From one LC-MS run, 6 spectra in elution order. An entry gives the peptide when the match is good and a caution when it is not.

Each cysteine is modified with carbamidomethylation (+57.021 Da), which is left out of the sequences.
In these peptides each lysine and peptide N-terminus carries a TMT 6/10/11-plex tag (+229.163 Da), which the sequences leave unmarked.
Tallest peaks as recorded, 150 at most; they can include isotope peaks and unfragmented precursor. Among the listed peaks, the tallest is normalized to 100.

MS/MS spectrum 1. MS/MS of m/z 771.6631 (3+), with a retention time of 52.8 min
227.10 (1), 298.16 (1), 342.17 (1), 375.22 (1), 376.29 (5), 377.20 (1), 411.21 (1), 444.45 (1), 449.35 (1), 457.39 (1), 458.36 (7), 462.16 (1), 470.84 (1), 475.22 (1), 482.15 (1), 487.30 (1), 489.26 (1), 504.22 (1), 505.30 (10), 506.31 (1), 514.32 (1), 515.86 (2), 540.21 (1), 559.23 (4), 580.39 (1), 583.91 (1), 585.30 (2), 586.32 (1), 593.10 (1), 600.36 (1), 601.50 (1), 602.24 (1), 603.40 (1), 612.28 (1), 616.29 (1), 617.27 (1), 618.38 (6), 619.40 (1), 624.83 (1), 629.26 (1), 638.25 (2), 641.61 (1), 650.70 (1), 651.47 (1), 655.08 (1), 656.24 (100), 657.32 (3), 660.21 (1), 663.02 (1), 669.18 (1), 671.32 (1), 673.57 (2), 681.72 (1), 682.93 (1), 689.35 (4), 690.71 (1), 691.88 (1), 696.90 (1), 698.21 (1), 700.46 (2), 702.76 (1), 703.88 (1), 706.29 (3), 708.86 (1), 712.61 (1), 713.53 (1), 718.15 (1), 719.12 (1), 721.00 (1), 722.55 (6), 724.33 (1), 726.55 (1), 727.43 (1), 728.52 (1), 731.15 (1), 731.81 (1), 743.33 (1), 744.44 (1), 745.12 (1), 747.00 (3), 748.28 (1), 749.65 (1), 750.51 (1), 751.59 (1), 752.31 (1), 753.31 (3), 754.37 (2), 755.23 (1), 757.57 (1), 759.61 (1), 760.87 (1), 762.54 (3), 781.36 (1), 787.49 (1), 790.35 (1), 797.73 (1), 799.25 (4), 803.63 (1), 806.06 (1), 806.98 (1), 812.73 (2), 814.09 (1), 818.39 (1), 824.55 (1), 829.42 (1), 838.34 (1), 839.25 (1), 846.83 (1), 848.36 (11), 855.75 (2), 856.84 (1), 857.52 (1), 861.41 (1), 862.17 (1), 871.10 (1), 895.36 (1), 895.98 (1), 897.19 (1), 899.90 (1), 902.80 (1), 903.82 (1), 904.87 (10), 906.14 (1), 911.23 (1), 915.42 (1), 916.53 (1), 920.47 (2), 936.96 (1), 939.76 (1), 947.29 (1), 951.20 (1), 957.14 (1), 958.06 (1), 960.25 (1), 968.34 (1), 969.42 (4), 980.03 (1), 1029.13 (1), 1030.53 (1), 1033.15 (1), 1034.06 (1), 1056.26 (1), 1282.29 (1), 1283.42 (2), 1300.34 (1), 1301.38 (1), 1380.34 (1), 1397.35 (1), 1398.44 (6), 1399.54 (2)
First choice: TAS[+79.9663]S[+79.9663]SDSEEDPEALEK (less likely, 20%); else TASS[+79.9663]SDS[+79.9663]EEDPEALEK (less likely, 10%); else TASSS[+79.9663]DS[+79.9663]EEDPEALEK (less likely, 10%); else TAS[+79.9663]SSDS[+79.9663]EEDPEALEK (less likely, 10%); else something unlisted (about even, 50%)
Ions assigned (best match): 376.29 = y1; 377.20 = y1 13C; 458.36 = y6 2+; 505.30 = y2; 506.31 = y2 13C; 618.38 = y3; 619.40 = y3 13C; 638.25 = b4-H3PO4; 689.35 = y4; 799.25 = b13-H3PO4 2+; 812.73 = b12 2+; 848.36 = b13 2+; 855.75 = b14-H3PO4 2+; 904.87 = b14 2+; 920.47 = b15-H3PO4 2+; 969.42 = b15 2+; 1398.44 = b10; 1399.54 = b10 13C

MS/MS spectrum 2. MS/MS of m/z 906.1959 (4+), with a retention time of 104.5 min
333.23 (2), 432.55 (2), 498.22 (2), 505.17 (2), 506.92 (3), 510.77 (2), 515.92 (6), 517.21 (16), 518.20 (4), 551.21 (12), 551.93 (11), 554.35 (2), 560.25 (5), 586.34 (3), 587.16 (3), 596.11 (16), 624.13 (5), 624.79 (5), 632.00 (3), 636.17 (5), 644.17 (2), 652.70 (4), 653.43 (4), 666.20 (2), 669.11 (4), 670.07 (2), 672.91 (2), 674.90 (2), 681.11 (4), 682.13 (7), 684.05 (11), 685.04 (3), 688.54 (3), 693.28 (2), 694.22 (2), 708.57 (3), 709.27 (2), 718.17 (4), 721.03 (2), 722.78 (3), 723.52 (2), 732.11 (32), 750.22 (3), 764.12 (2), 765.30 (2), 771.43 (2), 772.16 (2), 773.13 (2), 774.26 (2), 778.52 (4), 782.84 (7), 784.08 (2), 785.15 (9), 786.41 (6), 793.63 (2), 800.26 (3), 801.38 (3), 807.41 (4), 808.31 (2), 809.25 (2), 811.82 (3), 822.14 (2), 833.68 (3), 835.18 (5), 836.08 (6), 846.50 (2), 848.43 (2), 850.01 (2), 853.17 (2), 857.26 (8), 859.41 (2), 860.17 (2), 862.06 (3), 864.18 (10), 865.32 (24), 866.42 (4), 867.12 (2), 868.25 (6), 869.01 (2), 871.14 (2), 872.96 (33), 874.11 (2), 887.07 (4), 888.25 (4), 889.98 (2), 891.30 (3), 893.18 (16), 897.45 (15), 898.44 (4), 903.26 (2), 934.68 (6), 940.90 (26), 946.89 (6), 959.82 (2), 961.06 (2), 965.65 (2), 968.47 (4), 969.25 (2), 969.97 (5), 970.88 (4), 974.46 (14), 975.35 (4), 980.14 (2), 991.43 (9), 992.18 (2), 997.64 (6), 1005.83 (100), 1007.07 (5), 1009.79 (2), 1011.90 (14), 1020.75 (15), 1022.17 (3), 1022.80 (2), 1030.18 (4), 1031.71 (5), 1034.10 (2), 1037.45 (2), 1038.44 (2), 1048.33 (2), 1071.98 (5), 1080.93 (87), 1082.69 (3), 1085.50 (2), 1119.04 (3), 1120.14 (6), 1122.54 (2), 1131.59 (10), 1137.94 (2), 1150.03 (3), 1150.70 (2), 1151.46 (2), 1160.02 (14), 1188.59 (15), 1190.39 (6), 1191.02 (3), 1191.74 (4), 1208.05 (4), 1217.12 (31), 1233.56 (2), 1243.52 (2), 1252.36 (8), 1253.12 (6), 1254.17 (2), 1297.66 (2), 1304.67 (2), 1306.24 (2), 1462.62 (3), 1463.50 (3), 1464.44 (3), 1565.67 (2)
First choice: FGAMGGGGPSAAGGGTPQPTATPTLNQLLTS[+79.9663]PSSAR (highly likely, 90%)
Ions assigned: 517.21 = y5; 518.20 = y5 13C; 636.17 = b4; 684.05 = y6; 685.04 = y6 13C; 693.28 = b5; 732.11 = b6-H2O or b16 2+; 750.22 = b6; 785.15 = y7; 800.26 = y8-H3PO4; 864.18 = b8; 893.18 = b19 2+; 1020.75 = b22-H2O 2+ or b22-NH3 2+; 1080.93 = y20 2+; 1160.02 = y22 2+; 1190.39 = b12; 1252.36 = y25 2+; 1462.62 = b16

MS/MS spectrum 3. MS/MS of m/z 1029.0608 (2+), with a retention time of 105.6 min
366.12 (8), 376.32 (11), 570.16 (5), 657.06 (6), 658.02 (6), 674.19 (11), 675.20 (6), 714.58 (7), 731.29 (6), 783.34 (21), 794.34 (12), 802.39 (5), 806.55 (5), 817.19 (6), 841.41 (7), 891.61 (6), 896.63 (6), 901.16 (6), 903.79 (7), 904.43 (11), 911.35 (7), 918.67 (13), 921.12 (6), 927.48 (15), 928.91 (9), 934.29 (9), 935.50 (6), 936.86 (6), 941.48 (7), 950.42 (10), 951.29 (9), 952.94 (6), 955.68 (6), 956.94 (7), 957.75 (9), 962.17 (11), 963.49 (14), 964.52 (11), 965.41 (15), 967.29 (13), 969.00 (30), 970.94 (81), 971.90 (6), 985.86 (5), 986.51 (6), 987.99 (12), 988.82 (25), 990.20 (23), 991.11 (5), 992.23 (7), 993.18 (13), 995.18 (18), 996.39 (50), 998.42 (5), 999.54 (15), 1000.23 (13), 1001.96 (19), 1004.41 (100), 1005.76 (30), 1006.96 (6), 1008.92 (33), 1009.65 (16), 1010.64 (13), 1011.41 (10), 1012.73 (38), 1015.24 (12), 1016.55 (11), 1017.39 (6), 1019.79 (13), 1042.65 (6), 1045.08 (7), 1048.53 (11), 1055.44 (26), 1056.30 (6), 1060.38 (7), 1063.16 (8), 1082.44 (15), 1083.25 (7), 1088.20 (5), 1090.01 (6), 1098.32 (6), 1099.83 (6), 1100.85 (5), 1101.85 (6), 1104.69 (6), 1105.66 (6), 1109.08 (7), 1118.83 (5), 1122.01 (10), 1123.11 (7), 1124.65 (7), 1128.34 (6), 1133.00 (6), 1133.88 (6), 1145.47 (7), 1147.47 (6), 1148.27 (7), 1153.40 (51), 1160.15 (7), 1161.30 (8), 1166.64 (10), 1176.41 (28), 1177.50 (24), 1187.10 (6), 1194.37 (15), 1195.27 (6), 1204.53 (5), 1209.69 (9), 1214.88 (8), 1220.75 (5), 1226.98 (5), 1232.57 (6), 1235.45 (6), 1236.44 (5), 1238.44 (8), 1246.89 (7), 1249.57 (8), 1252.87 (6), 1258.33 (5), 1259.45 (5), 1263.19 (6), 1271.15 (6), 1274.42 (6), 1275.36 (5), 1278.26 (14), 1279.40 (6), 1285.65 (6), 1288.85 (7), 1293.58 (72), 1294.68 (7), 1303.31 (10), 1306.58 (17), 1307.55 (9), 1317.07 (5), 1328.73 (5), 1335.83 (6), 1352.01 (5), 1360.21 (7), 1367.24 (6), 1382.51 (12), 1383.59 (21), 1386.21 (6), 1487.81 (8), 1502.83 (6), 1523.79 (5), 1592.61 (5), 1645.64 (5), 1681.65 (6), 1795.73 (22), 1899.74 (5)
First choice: NIIGSS[+79.9663]PVADFSAIK (more likely than not, 80%); else NIIGS[+79.9663]SPVADFSAIK (less likely, 5%)
Ions assigned (best match): 376.32 = y1; 714.58 = b5; 783.34 = b6-H3PO4; 794.34 = y5; 891.61 = y6-H2O; 963.49 = y7-NH3; 964.52 = y7-NH3 13C; 1487.81 = y12; 1502.83 = y13-H3PO4

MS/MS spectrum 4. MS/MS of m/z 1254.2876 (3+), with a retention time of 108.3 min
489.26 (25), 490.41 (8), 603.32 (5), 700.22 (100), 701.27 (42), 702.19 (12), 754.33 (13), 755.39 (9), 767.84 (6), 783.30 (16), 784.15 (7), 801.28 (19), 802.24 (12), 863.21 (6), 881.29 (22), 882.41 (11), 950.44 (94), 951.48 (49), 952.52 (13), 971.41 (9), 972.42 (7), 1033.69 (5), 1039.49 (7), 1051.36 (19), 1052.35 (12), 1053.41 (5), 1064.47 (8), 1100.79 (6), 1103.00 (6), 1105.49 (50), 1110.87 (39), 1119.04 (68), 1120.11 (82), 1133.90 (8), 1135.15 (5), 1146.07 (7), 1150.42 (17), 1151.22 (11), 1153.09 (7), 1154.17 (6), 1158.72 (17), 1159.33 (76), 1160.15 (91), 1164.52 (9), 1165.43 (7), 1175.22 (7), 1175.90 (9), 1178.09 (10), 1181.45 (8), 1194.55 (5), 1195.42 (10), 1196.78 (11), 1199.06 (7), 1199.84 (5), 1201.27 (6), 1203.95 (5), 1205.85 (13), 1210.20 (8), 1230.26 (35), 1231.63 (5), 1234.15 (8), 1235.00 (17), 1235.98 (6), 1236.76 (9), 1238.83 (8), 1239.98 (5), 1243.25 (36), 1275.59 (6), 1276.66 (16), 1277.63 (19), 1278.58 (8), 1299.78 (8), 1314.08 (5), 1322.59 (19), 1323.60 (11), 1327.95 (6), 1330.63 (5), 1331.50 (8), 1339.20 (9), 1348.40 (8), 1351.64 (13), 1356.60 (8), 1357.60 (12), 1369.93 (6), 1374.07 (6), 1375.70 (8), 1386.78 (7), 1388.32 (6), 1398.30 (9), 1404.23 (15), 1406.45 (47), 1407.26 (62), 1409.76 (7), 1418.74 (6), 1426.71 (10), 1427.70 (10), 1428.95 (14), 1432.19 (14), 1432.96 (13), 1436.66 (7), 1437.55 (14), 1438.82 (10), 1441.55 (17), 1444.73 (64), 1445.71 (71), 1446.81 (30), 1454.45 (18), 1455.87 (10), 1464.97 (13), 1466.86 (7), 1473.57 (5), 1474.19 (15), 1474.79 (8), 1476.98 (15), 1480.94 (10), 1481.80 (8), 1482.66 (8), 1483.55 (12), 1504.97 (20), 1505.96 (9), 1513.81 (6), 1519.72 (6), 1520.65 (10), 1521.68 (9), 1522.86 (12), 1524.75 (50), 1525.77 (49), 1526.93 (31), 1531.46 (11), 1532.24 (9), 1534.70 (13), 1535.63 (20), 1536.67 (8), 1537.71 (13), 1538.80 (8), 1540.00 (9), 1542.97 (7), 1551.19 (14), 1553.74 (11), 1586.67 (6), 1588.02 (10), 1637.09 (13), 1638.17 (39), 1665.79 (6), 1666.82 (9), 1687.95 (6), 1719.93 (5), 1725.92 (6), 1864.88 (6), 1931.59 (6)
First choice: GAMPPAPVPAGTPAPPGPATMMPDGTLGLT[+79.9663]PPTTER (highly likely, 90%); else GAMPPAPVPAGTPAPPGPATMMPDGT[+79.9663]LGLTPPTTER (less likely, 5%)
Ions assigned (best match): 603.32 = y5; 700.22 = y6; 701.27 = y6 13C; 754.33 = b6; 767.84 = y14 2+; 783.30 = y7-H3PO4; 784.15 = y7-H3PO4 13C; 863.21 = y7-H2O; 881.29 = y7; 882.41 = y7 13C; 950.44 = b8; 951.48 = b8 13C; 1039.49 = b21-H2O 2+; 1051.36 = y9; 1052.35 = y9 13C; 1110.87 = y21 2+; 1159.33 = y22 2+; 1164.52 = y10; 1165.43 = y10 13C; 1243.25 = y24 2+; 1276.66 = b12; 1322.59 = y12; 1323.60 = y12 13C; 1357.60 = y27 2+; 1406.45 = y28 2+; 1426.71 = b14-H2O; 1427.70 = b14-H2O 13C; 1436.66 = y14-H3PO4; 1437.55 = y13; 1444.73 = b14; 1445.71 = b14 13C; 1455.87 = y29 2+; 1482.66 = b30-H3PO4 2+; 1513.81 = a15; 1534.70 = y14; 1540.00 = y31 2+; 1588.02 = y33-H3PO4 2+ or y32 2+; 1665.79 = y15

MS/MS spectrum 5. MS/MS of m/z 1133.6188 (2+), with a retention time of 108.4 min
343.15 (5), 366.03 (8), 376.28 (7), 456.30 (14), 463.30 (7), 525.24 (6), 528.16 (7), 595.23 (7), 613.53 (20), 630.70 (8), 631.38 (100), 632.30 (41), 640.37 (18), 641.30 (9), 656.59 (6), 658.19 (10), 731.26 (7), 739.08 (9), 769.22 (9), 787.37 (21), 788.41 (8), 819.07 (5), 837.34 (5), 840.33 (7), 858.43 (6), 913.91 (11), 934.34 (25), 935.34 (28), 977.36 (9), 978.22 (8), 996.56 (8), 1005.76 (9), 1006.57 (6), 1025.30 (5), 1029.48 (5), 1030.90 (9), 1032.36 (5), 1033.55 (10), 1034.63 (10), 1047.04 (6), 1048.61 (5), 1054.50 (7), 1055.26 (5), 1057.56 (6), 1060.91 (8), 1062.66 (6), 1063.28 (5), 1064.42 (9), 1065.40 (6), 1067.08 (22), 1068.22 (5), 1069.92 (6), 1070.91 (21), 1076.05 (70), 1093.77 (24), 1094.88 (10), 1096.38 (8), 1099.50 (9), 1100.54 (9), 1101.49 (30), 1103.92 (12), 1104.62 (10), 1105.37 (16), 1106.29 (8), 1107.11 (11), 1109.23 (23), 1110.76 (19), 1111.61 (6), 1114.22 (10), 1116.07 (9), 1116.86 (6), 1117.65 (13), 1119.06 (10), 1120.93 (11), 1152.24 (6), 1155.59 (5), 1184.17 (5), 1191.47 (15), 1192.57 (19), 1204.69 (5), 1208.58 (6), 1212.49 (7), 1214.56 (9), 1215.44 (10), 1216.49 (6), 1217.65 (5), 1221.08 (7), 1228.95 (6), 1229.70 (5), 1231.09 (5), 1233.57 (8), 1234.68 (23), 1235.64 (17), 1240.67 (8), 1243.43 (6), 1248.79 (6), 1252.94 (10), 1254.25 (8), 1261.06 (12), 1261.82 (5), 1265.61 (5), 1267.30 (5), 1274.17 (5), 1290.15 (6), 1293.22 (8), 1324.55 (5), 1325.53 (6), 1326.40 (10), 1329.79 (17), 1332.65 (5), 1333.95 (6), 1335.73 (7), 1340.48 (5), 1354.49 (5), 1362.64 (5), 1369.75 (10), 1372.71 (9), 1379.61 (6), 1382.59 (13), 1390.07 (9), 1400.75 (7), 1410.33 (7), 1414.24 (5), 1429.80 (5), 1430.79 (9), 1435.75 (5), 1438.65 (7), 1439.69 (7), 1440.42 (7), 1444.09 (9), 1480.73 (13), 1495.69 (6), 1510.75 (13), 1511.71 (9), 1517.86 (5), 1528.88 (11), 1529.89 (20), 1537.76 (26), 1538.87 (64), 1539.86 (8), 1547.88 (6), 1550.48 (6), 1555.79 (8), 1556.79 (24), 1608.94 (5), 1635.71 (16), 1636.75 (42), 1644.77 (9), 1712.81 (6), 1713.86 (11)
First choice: ILSDVT[+79.9663]HSAVFGVPASK (about even, 60%); else ILS[+79.9663]DVTHSAVFGVPASK (less likely, 35%); else ILSDVTHS[+79.9663]AVFGVPASK (less likely, 5%)
Ions assigned (best match): 343.15 = b1; 376.28 = y1; 456.30 = b2; 463.30 = y2; 525.24 = b3-H2O; 631.38 = y4; 632.30 = y4 13C; 640.37 = b4-H2O; 641.30 = b4-H2O 13C; 658.19 = b4; 787.37 = y6; 788.41 = y6 13C; 840.33 = b6-H3PO4; 934.34 = y7; 977.36 = b7-H3PO4; 1033.55 = y8; 1057.56 = b7-H2O; 1064.42 = b8-H3PO4; 1065.40 = b8-H3PO4 13C; 1104.62 = y9; 1191.47 = y10; 1215.44 = b9-H2O; 1216.49 = b9-H2O 13C; 1233.57 = b9; 1234.68 = b10-H3PO4; 1235.64 = b10-H3PO4 13C; 1332.65 = b10; 1438.65 = b12-H3PO4; 1439.69 = b12-H3PO4 13C; 1510.75 = y13-H3PO4; 1511.71 = y13-H3PO4 13C; 1537.76 = b13-H3PO4; 1635.71 = b13; 1712.81 = y15-H3PO4

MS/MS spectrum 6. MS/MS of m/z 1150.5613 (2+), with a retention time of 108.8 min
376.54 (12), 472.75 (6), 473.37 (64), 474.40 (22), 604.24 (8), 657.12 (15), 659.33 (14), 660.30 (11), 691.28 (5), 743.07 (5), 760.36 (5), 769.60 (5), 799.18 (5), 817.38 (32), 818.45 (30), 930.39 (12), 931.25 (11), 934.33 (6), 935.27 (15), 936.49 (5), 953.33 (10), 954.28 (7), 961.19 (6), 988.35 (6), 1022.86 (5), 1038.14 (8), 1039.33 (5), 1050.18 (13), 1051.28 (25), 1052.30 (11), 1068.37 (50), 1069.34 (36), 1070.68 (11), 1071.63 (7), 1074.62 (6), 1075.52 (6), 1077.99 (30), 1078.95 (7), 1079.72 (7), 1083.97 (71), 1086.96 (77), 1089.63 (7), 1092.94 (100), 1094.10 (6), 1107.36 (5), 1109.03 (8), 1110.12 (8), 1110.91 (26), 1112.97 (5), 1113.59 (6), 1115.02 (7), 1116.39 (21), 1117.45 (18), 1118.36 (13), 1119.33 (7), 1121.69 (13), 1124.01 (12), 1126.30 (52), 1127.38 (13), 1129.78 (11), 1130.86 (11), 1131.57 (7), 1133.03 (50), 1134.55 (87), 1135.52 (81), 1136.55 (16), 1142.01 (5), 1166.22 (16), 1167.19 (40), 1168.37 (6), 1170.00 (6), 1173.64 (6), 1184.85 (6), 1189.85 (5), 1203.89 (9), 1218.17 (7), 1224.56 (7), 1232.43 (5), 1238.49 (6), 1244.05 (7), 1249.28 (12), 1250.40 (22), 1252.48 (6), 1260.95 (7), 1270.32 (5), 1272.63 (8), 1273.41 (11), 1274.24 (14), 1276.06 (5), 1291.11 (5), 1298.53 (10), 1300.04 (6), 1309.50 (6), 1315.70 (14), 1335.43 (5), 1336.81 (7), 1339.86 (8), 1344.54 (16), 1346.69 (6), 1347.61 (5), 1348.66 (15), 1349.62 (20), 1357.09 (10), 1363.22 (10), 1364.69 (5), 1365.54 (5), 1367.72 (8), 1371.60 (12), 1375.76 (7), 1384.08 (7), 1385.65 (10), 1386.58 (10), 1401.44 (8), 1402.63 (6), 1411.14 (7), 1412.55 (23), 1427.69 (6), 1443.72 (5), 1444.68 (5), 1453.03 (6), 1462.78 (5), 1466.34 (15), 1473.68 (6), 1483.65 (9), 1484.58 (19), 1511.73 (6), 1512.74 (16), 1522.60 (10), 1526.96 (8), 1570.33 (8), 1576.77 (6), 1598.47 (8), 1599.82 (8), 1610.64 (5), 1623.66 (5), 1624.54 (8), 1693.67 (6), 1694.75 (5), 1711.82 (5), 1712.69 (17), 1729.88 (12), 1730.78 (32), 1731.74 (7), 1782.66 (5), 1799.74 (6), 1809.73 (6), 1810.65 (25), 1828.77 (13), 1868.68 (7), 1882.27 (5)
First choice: S[+79.9663]SSMSYVDGFIGTWPK (about even, 40%); else SSSMS[+79.9663]YVDGFIGTWPK (less likely, 30%); else SSS[+79.9663]MSYVDGFIGTWPK (less likely, 15%); else SS[+79.9663]SMSYVDGFIGTWPK (less likely, 15%)
Ions assigned (best match): 473.37 = y2; 474.40 = y2 13C; 604.24 = b4-H3PO4; 659.33 = y3; 691.28 = b5-H3PO4; 760.36 = y4; 817.38 = y5; 930.39 = y6; 934.33 = b6-H2O; 953.33 = b7-H3PO4; 954.28 = b7-H3PO4 13C; 1051.28 = b7; 1052.30 = b7 13C; 1068.37 = b8-H3PO4; 1069.34 = b8-H3PO4 13C; 1134.55 = y8; 1166.22 = b8; 1272.63 = b10-H3PO4; 1348.66 = y10; 1385.65 = b11-H3PO4; 1386.58 = b11-H3PO4 13C; 1483.65 = b11; 1511.73 = y11; 1522.60 = b12-H2O; 1623.66 = b13-H2O; 1711.82 = y13-H2O; 1712.69 = y13-NH3; 1729.88 = y13; 1809.73 = b14-H2O

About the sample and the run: Sample species: Homo sapiens. Conditions of this sample: strain: HEK293T; material: cells; extract: phosphopeptide enrichment (Fe-NTA); fraction: 1. Proteins were digested with trypsin. The spectra come from Orbitrap Fusion Lumos, and fragmentation was by CID. Low-resolution MS/MS; allow 0.5 m/z on fragment masses.